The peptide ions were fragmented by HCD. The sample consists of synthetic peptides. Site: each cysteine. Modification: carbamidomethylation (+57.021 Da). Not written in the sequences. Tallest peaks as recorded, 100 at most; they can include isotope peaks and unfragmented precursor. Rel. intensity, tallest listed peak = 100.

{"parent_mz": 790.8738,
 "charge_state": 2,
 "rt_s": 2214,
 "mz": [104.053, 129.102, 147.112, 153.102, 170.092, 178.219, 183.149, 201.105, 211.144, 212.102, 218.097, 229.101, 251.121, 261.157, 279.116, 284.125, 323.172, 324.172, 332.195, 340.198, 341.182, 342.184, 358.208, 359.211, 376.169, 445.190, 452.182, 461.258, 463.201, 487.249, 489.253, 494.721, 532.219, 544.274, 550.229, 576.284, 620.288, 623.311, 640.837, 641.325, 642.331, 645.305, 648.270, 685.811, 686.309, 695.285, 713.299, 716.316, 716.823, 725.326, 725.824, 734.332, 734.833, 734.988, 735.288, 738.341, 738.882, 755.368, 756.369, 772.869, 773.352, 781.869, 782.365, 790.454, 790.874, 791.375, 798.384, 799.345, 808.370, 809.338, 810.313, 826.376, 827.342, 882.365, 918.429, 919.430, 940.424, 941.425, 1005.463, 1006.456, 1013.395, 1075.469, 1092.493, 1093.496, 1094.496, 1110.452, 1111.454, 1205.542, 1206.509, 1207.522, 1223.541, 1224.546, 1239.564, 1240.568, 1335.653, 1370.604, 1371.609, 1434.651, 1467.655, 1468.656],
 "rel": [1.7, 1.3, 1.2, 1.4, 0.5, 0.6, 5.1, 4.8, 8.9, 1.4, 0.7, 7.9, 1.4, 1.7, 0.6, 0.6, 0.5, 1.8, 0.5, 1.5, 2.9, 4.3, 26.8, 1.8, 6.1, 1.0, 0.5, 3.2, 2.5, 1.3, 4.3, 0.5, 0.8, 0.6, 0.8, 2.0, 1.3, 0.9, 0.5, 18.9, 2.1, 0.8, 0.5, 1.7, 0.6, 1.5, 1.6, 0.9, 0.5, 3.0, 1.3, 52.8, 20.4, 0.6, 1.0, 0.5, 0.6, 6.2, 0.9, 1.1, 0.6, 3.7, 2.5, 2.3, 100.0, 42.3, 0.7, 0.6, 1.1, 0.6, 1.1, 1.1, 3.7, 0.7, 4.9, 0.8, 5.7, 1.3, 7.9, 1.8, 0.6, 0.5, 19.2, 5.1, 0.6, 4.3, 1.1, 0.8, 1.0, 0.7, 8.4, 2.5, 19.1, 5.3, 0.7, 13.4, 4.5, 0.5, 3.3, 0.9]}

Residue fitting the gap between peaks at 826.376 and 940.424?
Peak-to-peak difference 114.048; matches asparagine (N), residue mass 114.043.

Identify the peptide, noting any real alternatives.
#1 IPMFSSYNPGEPNK, probability 99%

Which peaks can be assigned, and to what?
147.112 y1 | 261.157 y2 | 358.208 y3 | 487.249 y4 | 544.274 y5 | 641.325 y6 | 755.368 y7 | 918.429 y8 | 1005.463 y9 | 1092.493 y10 | 1239.564 y11 | 620.288 y11(2+) | 1370.604 y12 | 685.811 y12(2+) | 1467.655 y13 | 734.332 y13(2+) | 211.144 b2 | 342.184 b3 | 489.253 b4 | 576.284 b5 | 826.376 b7 | 940.424 b8 | 1223.541 b11 | 129.102 y1-18 | 340.198 y3-18 | 341.182 y3-17 | 623.311 y6-18 | 738.341 y7-17 | 494.721 y9-17(2+) | 1075.469 y10-17 | 725.326 y13-18(2+) | 324.172 b3-18 | 645.305 b6-18 | 808.370 b7-18 | 1206.509 b11-17 | 183.149 a2 | 461.258 a4 | 798.384 a7 | 781.869 parent-18(2+) | 790.874 parent(2+) | 201.105 int PM-28 | 212.102 int NP | 229.101 int PM | 251.121 int MF-28 | 279.116 int MF | 284.125 int PGE | 376.169 int PMF | 463.201 int PMFS | 550.229 int PMFSS | 713.299 int PMFSSY | 104.053 immonium M | 359.211 y3 isotope | 642.331 y6 isotope | 686.309 y12(2+) isotope | 725.824 y13-18(2+) isotope | 734.833 y13(2+) isotope | 756.369 y7 isotope | 782.365 parent-18(2+) isotope | 791.375 parent(2+) isotope | 919.430 y8 isotope | 941.425 b8 isotope | 1093.496 y10 isotope | 1094.496 y10 2nd isotope | 1207.522 b11-17 isotope | 1224.546 b11 isotope | 1240.568 y11 isotope | 1371.609 y12 isotope | 1468.656 y13 isotope

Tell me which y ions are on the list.
y1, y2, y3, y4, y5, y6, y7, y8, y9, y10, y11, y12 and y13.

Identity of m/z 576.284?
For m/z 576.284, the assignment is b5: the first 5 residues (IPMFS), charge 1+.

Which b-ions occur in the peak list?
b2, b3, b4, b5, b7, b8 and b11.